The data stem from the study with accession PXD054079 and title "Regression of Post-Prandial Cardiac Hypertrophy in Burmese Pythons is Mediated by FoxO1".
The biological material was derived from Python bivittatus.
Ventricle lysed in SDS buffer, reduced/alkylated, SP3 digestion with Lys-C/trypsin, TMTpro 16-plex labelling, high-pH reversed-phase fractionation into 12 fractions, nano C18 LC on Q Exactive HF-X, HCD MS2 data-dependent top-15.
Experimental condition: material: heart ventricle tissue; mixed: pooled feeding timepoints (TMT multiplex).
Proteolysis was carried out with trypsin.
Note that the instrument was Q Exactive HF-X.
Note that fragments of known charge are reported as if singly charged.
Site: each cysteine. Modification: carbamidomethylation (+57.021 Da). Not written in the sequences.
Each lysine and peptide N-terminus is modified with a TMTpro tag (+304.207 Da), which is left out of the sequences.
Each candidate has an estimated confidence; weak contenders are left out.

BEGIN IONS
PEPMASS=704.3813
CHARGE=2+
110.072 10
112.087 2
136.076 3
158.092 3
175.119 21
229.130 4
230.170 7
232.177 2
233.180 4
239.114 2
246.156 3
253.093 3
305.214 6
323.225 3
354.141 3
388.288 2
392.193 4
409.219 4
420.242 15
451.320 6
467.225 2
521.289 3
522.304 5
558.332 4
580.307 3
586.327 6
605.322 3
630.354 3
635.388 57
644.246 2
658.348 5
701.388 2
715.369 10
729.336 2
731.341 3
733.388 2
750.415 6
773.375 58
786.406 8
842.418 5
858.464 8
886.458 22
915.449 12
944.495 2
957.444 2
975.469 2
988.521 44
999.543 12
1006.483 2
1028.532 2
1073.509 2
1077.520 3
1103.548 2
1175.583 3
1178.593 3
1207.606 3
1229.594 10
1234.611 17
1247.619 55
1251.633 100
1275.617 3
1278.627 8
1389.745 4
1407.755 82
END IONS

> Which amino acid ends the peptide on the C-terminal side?
Arginine [R].

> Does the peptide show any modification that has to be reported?
None to report.

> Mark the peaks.
y1 +R = 175.12, y2 +A = 246.16, y3 +Y = 409.22, y4 +L = 522.30, y5 +I = 635.39, y6 +D = 750.42, y8 +TH = 988.52, b1 +D = 420.24, b2 +T = 521.29, b3 +H = 658.35, b4 +D = 773.38, b5 +I = 886.46, b6 +L = 999.54, y1-NH3 = 158.09, y2-NH3 = 229.13, y3-NH3 = 392.19, y6-NH3 = 733.39, a3 = 630.35, a5 = 858.46, precursor = 1407.76, internal TH = 239.11, internal HD = 253.09, internal THD = 354.14, internal THDI = 467.23, imm(H) = 110.07, imm(R-NH3) = 112.09, imm(Y) = 136.08, cleaved tag = 305.21

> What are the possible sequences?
{"DTHDILYAR": "high"}